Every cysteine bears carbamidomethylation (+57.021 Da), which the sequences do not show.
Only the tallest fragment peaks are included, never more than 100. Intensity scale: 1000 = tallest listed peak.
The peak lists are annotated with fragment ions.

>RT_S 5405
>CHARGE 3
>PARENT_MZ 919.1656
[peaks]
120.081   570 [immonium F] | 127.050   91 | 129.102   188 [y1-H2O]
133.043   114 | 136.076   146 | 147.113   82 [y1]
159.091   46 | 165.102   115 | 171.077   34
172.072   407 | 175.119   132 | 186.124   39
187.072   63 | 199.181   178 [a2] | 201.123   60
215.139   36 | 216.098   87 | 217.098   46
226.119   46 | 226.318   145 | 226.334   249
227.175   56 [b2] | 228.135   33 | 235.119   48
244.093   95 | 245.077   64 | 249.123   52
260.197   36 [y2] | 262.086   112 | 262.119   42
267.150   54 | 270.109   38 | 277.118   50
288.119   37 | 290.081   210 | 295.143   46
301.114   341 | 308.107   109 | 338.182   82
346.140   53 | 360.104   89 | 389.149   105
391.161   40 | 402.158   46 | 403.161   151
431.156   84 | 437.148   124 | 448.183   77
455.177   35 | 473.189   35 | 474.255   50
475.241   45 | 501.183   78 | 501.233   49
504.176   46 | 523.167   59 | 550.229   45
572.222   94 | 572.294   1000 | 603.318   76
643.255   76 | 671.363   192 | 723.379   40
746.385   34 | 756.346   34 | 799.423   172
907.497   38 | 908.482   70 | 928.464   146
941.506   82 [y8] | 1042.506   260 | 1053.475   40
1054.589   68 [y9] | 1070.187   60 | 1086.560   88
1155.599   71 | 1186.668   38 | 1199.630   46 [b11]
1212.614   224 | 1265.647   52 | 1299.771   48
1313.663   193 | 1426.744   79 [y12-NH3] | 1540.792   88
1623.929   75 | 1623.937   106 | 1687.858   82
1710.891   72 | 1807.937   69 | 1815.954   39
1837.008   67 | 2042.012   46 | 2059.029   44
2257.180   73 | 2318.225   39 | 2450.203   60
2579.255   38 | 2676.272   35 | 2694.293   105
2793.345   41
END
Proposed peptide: IISTLANKNDEIQNFIDTLNHTLK
Conf.: high, 90%
Elemental formula: C121H199N33O40
Calculated monoisotopic mass: 2754.4552 Da
Error: +7.2 ppm
Explained intensity: 14%
Bonds covered: 6 of 23
Observed mass: 2754.475 Da
Order taken from the database: S3-E11, I12-F15, D17-T22
Looks chimeric with: GNEFFCEVDEDYIQDKFNLTGLNEQVPHYR (4+, m/z 919.93): 172.072: b2, 175.119: y1, 301.114: b3, 338.182: y2, 448.183: b4, 475.241: y3, 572.294: y4, 671.363: y5, 799.423: y6, 928.464: y7, 1042.506: y8, 1155.599: y9, 1212.614: y10, 1313.663: y11, 1540.792: y13, 1687.858: y14, 1815.954: y15, 2059.029: y17, 2450.203: y20, 2579.255: y21, 2694.293: y22, 2793.345: y23

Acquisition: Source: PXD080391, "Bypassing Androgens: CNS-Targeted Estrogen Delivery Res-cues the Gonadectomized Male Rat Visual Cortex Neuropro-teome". The sample was taken from Rattus norvegicus. Conditions of this sample: strain: Brown Norway; material: visual cortex; treatment: orchiectomy. Enzymatic digestion was performed using trypsin. The instrument in this experiment was Orbitrap Exploris 480.